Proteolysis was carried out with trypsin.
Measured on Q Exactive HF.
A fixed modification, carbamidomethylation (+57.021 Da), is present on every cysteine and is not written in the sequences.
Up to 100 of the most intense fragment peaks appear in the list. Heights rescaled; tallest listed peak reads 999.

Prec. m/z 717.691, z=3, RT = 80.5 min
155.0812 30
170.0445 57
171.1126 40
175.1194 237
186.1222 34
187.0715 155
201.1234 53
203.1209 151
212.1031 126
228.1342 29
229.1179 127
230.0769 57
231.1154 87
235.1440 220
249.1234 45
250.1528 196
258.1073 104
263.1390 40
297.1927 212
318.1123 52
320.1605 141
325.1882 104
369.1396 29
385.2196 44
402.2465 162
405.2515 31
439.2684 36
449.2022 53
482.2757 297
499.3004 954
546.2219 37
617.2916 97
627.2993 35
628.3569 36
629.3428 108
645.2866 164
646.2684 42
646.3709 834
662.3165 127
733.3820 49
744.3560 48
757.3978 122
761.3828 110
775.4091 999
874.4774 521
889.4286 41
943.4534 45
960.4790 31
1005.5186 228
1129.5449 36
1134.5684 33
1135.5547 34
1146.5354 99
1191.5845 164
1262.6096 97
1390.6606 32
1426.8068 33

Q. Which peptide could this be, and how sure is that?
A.
* VYGLDNVQAGEMVEFPGGIR (confidence 0.99)

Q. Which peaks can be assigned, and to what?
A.
155.0812 → int(PG)
171.1126 → int(GL)
175.1194 → y1+
187.0715 → int(GE)
201.1234 → int(LD-CO)
203.1209 → int(MV-CO)
212.1031 → int(PGG)
228.1342 → int(VQ)
229.1179 → int(LD)
230.0769 → int(DN)
231.1154 → int(MV)
235.1440 → a2+
250.1528 → y5++
258.1073 → int(AGE)
263.1390 → b2+
318.1123 → int(GEM)
320.1605 → b3+
325.1882 → int(PGGI)
385.2196 → y4-NH3+
402.2465 → y4+
449.2022 → int(YGLD)
482.2757 → y5-NH3+
499.3004 → y5+
629.3428 → y6-NH3+
645.2866 → b6-NH3+
646.3709 → y6+
662.3165 → b6+
744.3560 → b7-NH3+
757.3978 → y7-H2O+
761.3828 → b7+
775.4091 → y7+
874.4774 → y8+
943.4534 → b9-NH3+
960.4790 → b9+
1005.5186 → y9+
1134.5684 → y10+
1146.5354 → b11+
1191.5845 → y11+
1262.6096 → y12+

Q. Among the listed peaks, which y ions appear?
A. y1, y4, y5, y6, y7, y8, y9, y10, y11 and y12.